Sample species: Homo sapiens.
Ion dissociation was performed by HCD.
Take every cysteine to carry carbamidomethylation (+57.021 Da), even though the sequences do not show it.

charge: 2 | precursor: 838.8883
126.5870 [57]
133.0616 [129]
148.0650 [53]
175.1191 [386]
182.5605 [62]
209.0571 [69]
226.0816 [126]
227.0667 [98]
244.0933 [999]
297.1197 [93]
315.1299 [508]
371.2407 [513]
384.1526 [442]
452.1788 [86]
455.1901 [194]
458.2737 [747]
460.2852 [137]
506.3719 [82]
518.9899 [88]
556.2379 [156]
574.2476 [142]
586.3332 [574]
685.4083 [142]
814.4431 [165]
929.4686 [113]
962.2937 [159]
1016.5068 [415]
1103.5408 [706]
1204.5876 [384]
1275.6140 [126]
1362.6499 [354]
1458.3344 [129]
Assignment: DQASATSSDEVQSPVR
Probability: 99%
Not ruled out: none
Mods: none; Mass error: -1.7 ppm; Intensity explained: 88%; Source protein: Cyclin-dependent kinase 16 (CDK16, Q00536); Residues: 83-98; Taxon: Homo sapiens; Stretches of unproven order: D1-Q2, P14-V15
Peak labels:
126.5870 [57] <n/a>
133.0616 [129] <n/a>
148.0650 [53] <n/a>
175.1191 [386] <y1>
182.5605 [62] <n/a>
209.0571 [69] <n/a>
226.0816 [126] <b2-H2O>
227.0667 [98] <b2-NH3>
244.0933 [999] <b2>
297.1197 [93] <b3-H2O>
315.1299 [508] <b3>
371.2407 [513] <y3>
384.1526 [442] <b4-H2O>
452.1788 [86] <n/a>
455.1901 [194] <b5-H2O>
458.2737 [747] <y4>
460.2852 [137] <n/a>
506.3719 [82] <n/a>
518.9899 [88] <n/a>
556.2379 [156] <b6-H2O>
574.2476 [142] <b6>
586.3332 [574] <y5>
685.4083 [142] <y6>
814.4431 [165] <y7>
929.4686 [113] <y8>
962.2937 [159] <n/a>
1016.5068 [415] <y9>
1103.5408 [706] <y10>
1204.5876 [384] <y11>
1275.6140 [126] <y12>
1362.6499 [354] <y13>
1458.3344 [129] <n/a>